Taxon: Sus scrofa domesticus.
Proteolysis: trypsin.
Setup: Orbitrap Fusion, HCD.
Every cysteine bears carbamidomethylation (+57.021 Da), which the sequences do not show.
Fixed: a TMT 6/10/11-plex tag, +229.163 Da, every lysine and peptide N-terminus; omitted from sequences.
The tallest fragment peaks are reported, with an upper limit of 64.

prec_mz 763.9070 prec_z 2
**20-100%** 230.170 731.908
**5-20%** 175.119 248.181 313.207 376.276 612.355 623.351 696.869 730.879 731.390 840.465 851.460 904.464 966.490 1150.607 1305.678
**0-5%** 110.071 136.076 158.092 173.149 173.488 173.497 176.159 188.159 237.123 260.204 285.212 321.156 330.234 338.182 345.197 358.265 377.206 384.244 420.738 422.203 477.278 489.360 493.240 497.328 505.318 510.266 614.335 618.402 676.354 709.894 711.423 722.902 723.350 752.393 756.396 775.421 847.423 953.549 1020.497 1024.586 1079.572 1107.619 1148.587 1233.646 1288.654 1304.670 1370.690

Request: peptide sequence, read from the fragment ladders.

The precursor ion (m/z 763.9070, charge 2+) has a neutral mass of 1525.799 Da.

Reading from the C-terminal end, the y series starts at water plus a proton (19.018):
y1 175.119: +156.101 = R
y2 338.182: +163.063 = Y
y4 510.266: +172.084 = possibly A + T (order not shown)
y5 623.351: +113.085 = L/I
y6 752.393: +129.042 = E
y7 851.460: +99.067 = V
y8 966.490: +115.030 = D
y9 1079.572: +113.082 = L/I
y10 1150.607: +71.035 = A
Gap between the last y ion and the whole peptide (MH+): 376.20 = M(+15.99) with the terminal +229.16

Series: b; read from: N-terminus; start: a proton (1.007):
b1 377.206: +376.199 = M(+15.99) with the terminal +229.16
b ion 676.354: +299.148 = possibly L/I + W (order not shown)
b ion 775.421: +99.067 = V
b ion 904.464: +129.043 = E

From these steps alone: M(ox)ALDVEL(172.084 Da)YR. Read L as L or I.

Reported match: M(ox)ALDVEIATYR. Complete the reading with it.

Gap 172.084 -> AT (172.085)
Its calculated mass is 1525.801 Da, and the precursor gives 1525.799.

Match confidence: high
Marked peaks:
m/z 175.119: y1
m/z 338.182: y2
m/z 510.266: y4
m/z 623.351: y5
m/z 752.393: y6
m/z 851.460: y7
m/z 966.490: y8
m/z 1079.572: y9
m/z 1150.607: y10
m/z 377.206: b1
m/z 676.354: b4
m/z 775.421: b5
m/z 904.464: b6
m/z 158.092: y1-NH3
m/z 321.156: y2-NH3
m/z 422.203: y3-NH3
m/z 493.240: y4-NH3
m/z 384.244: b2-CH4SO
m/z 497.328: b3-CH4SO
m/z 612.355: b4-CH4SO
m/z 711.423: b5-CH4SO
m/z 840.465: b6-CH4SO
m/z 953.549: b7-CH4SO
m/z 1024.586: b8-CH4SO
m/z 731.908: p-CH4SO++
m/z 136.076: imm Y
m/z 230.170: tag ion